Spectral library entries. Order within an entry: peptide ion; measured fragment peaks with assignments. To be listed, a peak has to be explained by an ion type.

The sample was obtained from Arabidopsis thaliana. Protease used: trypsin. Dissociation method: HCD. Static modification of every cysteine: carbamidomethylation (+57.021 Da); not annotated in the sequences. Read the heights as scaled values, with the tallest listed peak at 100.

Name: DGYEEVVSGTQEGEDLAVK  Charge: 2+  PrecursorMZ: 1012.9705
229.1184 ... 10 [int EV], 259.0924 ... 23 [int EE], 293.1133 ... 15 [int YE], 317.2180 ... 12 [y3], 336.1195 ... 29 [b3], 340.1505 ... 10 [int EEV-H2O], 358.1614 ... 15 [int EEV], 422.1563 ... 14 [int YEE], 430.3030 ... 20 [y4], 447.1516 ... 10 [b4-H2O],
465.1618 ... 25 [b4], 545.3292 ... 15 [y5], 566.2092 ... 12 [a5], 576.1943 ... 11 [b5-H2O], 594.2047 ... 39 [b5], 665.2790 ... 11 [a6], 693.2736 ... 23 [b6], 731.3946 ... 29 [y7], 860.4310 ... 17 [y8], 1089.5367 ... 12 [y10],
1146.5598 ... 46 [y11], 1215.5841 ... 12 [y12-H2O], 1233.5931 ... 100 [y12], 1332.6603 ... 64 [y13], 1431.7295 ... 17 [y14]
Match confidence: 0.99

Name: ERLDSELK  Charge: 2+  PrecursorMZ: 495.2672
102.0544 ... 9 [a1], 129.1016 ... 100 [y1-H2O], 130.0857 ... 58 [y1-NH3], 147.1122 ... 73 [y1], 242.1858 ... 26 [y2-H2O], 260.1964 ... 21 [y2], 269.1236 ... 9 [b2-NH3], 514.2612 ... 30 [b4], 583.2807 ... 10 [b5-H2O], 601.2867 ... 40 [b5],
702.3409 ... 45 [a6], 712.3246 ... 10 [b6-H2O], 730.3361 ... 99 [b6], 815.4256 ... 21 [a7], 843.4211 ... 13 [b7]
Match confidence: 0.99

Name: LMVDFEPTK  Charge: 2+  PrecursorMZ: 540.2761
104.0528 ... 6 [M immonium], 120.0808 ... 15 [F immonium], 129.1024 ... 15 [y1-H2O], 130.0862 ... 7 [y1-NH3], 147.1128 ... 20 [y1], 199.1077 ... 11 [int PT], 217.1371 ... 72 [a2], 230.1481 ... 5 [y2-H2O], 235.1074 ... 5 [int DF-CO], 245.1320 ... 20 [b2],
248.1603 ... 14 [y2], 263.1031 ... 5 [int DF], 327.2020 ... 15 [y3-H2O], 345.2137 ... 100 [y3], 346.1441 ... 6 [int MVD], 362.1714 ... 5 [int VDF], 392.1434 ... 5 [int DFE], 456.2454 ... 13 [y4-H2O], 474.2562 ... 8 [y4], 621.3230 ... 25 [y5],
736.3492 ... 35 [y6], 835.4166 ... 57 [y7], 966.4601 ... 15 [y8]
Match confidence: 0.99

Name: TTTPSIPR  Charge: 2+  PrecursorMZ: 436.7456
158.0922 ... 5 [y1-NH3], 175.1069 ... 16 [a2], 175.1191 ... 17 [y1], 185.0919 ... 64 [b2-H2O], 199.1075 ... 5 [int TP], 203.1030 ... 8 [b2], 255.1452 ... 36 [y2-NH3], 272.1719 ... 35 [y2], 285.1746 ... 26 [y5^2], 286.1406 ... 8 [b3-H2O],
385.2567 ... 11 [y3], 472.2874 ... 50 [y4], 551.3280 ... 6 [y5-H2O], 552.3173 ... 5 [y5-NH3], 569.3405 ... 100 [y5], 670.3876 ... 21 [y6]
Match confidence: 0.99